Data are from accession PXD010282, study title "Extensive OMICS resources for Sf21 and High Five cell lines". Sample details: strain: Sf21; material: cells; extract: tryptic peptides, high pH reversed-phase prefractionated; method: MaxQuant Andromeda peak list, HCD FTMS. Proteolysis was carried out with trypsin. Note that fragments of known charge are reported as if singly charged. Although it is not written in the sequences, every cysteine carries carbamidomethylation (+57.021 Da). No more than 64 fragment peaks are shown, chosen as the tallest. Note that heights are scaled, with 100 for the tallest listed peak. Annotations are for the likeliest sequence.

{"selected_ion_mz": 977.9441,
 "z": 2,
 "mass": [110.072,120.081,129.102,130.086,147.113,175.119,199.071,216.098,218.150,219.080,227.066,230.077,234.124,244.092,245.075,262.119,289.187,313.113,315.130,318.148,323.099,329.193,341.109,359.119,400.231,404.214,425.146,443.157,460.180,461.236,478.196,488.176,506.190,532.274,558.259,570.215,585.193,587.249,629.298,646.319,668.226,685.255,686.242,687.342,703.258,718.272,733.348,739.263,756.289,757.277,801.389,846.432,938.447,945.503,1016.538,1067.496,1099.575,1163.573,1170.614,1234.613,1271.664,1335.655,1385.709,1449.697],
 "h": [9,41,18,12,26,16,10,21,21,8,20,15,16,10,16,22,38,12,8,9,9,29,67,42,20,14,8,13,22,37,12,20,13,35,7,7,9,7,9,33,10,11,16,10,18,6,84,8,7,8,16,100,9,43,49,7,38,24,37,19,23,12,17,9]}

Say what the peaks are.
147.113 y1; 218.150 y2; 289.187 y3; 404.214 y4; 461.236 y5; 532.274 y6; 646.319 y7; 733.348 y8; 846.432 y9; 945.503 y10; 1016.538 y11; 1163.573 y12; 1234.613 y13; 1335.655 y14; 1449.697 y15; 245.075 b2; 359.119 b3; 506.190 b4; 129.102 y1-18; 130.086 y1-17; 629.298 y7-17; 1099.575 y12-64; 1170.614 y13-64; 1271.664 y14-64; 1385.709 y15-64; 227.066 b2-18; 341.109 b3-18; 488.176 b4-18; 478.196 a4; 216.098 internal-NT; 219.080 internal-AM(ox); 230.077 internal-DN; 234.124 internal-NF-28; 244.092 internal-AGD; 262.119 internal-NF; 315.130 internal-AGDA; 318.148 internal-M(ox)AV; 120.081 immonium F

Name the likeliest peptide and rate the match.
EDNFNTAM(ox)AVLSNAGDAAK
Confidence: very high

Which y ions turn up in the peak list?
y1, y2, y3, y4, y5, y6, y7, y8, y9, y10, y11, y12, y13, y14 and y15.

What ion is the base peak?
m/z 846.432: y9, the last 9 residues (LSNAGDAAK), charge 1+.

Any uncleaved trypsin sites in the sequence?
Zero.

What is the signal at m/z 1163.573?
The annotation at m/z 1163.573 is y12, which stands for the last 12 residues (MAVLSNAGDAAK), charge 1+.